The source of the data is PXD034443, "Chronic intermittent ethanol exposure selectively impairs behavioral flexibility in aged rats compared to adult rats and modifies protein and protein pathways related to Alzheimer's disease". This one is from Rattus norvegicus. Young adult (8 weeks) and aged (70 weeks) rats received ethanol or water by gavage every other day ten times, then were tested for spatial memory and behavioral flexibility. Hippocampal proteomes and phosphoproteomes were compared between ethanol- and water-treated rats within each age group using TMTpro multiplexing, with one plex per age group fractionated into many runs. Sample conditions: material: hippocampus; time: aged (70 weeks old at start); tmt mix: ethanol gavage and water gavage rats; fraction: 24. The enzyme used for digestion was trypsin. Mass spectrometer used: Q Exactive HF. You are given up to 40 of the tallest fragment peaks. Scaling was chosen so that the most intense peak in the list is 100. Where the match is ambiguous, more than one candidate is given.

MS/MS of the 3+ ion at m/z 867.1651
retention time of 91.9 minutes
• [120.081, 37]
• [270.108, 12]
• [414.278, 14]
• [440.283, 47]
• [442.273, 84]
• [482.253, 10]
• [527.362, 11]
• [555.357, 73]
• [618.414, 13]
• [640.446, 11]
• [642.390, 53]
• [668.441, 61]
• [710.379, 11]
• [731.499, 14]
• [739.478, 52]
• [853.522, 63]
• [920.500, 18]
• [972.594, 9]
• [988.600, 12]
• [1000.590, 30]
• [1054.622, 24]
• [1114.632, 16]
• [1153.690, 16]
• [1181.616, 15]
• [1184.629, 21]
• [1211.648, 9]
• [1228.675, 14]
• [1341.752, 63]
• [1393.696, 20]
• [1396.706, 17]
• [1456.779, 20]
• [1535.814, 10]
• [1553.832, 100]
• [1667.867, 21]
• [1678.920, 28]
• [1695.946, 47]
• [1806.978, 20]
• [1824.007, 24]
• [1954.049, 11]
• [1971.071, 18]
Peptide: [+304.2071]-TVLIAADVLPDGPLPQDEK[+304.2071]
Posterior probability: 60%
Other candidates: something unlisted (prob. 40%)
Peak labels:
• [120.081, 37] ?
• [270.108, 12] ?
• [414.278, 14] ?
• [440.283, 47] ?
• [442.273, 84] ?
• [482.253, 10] ?
• [527.362, 11] ?
• [555.357, 73] ?
• [618.414, 13] b3+
• [640.446, 11] ?
• [642.390, 53] ?
• [668.441, 61] ?
• [710.379, 11] ?
• [731.499, 14] b4+
• [739.478, 52] ?
• [853.522, 63] ?
• [920.500, 18] y5+
• [972.594, 9] ?
• [988.600, 12] b7+
• [1000.590, 30] ?
• [1054.622, 24] ?
• [1114.632, 16] ?
• [1153.690, 16] ?
• [1181.616, 15] ?
• [1184.629, 21] ?
• [1211.648, 9] ?
• [1228.675, 14] ?
• [1341.752, 63] ?
• [1393.696, 20] ?
• [1396.706, 17] ?
• [1456.779, 20] ?
• [1535.814, 10] ?
• [1553.832, 100] ?
• [1667.867, 21] ?
• [1678.920, 28] ?
• [1695.946, 47] ?
• [1806.978, 20] ?
• [1824.007, 24] ?
• [1954.049, 11] ?
• [1971.071, 18] ?